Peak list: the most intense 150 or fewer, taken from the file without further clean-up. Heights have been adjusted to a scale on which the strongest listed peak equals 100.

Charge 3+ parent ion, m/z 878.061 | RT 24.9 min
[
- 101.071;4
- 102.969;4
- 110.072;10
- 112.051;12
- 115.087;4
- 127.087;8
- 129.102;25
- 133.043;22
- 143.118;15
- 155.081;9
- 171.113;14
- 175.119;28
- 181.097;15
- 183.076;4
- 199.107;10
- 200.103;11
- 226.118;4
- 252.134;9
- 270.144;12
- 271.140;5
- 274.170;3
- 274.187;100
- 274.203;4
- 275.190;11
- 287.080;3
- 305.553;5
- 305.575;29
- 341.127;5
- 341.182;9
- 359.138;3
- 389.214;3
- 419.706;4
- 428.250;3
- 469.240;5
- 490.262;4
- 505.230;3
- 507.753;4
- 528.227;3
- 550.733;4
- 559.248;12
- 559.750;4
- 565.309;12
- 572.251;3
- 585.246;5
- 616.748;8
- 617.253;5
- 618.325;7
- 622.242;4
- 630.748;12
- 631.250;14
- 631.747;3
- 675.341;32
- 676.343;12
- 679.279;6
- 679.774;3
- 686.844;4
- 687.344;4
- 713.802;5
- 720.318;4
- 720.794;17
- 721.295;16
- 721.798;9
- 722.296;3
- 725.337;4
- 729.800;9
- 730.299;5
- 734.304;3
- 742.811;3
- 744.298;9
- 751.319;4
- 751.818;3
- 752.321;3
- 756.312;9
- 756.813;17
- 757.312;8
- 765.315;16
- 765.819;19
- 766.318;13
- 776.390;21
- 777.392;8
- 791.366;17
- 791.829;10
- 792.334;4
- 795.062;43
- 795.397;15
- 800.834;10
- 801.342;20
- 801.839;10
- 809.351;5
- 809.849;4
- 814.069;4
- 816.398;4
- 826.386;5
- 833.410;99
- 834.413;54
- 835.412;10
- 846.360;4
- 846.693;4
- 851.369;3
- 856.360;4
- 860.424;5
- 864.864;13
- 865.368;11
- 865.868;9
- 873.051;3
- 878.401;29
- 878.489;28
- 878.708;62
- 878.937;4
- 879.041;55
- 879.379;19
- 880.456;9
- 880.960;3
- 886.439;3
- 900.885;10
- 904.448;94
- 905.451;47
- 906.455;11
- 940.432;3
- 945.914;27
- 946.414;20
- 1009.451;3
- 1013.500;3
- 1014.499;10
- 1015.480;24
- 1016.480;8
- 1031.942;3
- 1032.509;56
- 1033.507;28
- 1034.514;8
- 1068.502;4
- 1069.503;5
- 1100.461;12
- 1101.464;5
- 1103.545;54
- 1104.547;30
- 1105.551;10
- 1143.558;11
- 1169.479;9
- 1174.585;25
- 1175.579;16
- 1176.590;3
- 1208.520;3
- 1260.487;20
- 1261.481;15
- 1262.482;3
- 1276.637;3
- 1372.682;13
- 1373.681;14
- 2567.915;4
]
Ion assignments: y1 +R (175.119), y2 +V (274.187), y3 +D (389.214), y4 +T (490.262), y5 +Q (618.325), y6 +G (675.341), y7 +T (776.390), y8 +G (833.410), y9 +A (904.448), y10 +Q (1032.509), y11 +A (1103.545), y12 +A (1174.585), y14 +PT (1372.682), y14++ (686.844), b2 +GL (171.113), b4 +KE (428.250), b5 +H (565.309), b6 +C[+57.0215] (725.337), b7 +T (826.386), b9 +GG (940.432), b10 +C[+57.0215] (1100.461), b10++ (550.733), b11 +C[+57.0215] (1260.487), b11++ (630.748), b12++ +P (679.279), b13++ +T (729.800), b14++ +A (765.315), b15++ +A (800.834), b16++ +Q (864.864), y9-H2O (886.439), y10-H2O (1014.499), y10-NH3 (1015.480), y10-H2O++ (507.753), y19-NH3++ (945.914), b11-NH3++ (622.242), b13-H2O++ (720.794), b14-H2O++ (756.312), b15-H2O++ (791.829), b16-NH3++ (856.360), a2 (143.118), int. PT-H2O (181.097), int. PT (199.107), int. AQ (200.103), int. PTA-H2O (252.134), int. PTA (270.144), int. AAQ (271.140), int. C[+57.0215]PT-H2O (341.127), int. PTAA (341.182), int. C[+57.0215]PT (359.138), int. PTAAQ (469.240), imm. Q (101.071), imm. H (110.072), imm. C(cam) (133.043), y2 iso1 (275.190), b11++ iso1 (631.250), b11++ iso2 (631.747), y6 iso1 (676.343), b12++ iso1 (679.774), y14++ iso1 (687.344), b13-H2O++ iso1 (721.295), b13-H2O++ iso2 (721.798), b13-H2O++ iso3 (722.296), b13++ iso1 (730.299), b14++ iso1 (765.819), b14++ iso2 (766.318), y7 iso1 (777.392), b15-H2O++ iso1 (792.334), y8 iso1 (834.413), y8 iso2 (835.412), b16++ iso1 (865.368), b16++ iso2 (865.868), y9 iso1 (905.451), y9 iso2 (906.455), y19-NH3++ iso1 (946.414), y10-NH3 iso1 (1016.480), y10 iso1 (1033.507), y10 iso2 (1034.514), b10 iso1 (1101.464), y11 iso1 (1104.547), y11 iso2 (1105.551), y12 iso1 (1175.579), y12 iso2 (1176.590), b11 iso1 (1261.481), b11 iso2 (1262.482), y14 iso1 (1373.681)
Assignment: GLKEHC[+57.0215]TGGC[+57.0215]C[+57.0215]PTAAQAGTGQTDVR (confidence 0.99)
Chemical formula: C103H170N36O39S3
Calculated monoisotopic mass: 2631.1588 Da
Bond coverage: 21 of 24
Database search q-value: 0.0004
Measured neutral mass: 2631.161 Da

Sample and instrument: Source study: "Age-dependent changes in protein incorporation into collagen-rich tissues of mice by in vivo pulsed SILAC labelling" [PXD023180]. Sample: Mus musculus. Male mice were fed a heavy-lysine SILAC diet for 3-week pulses at different ages (weaning to 7 weeks, with or without a 3-week light chase; 12–15 weeks; 42–45 weeks). The study measured new protein incorporation into cartilage, bone, skin and plasma to follow proteome turnover during skeletal growth and ageing. The sample: treatment: pulsed SILAC heavy lysine diet. Digestion of the proteins employed trypsin. MS/MS fragmentation: HCD.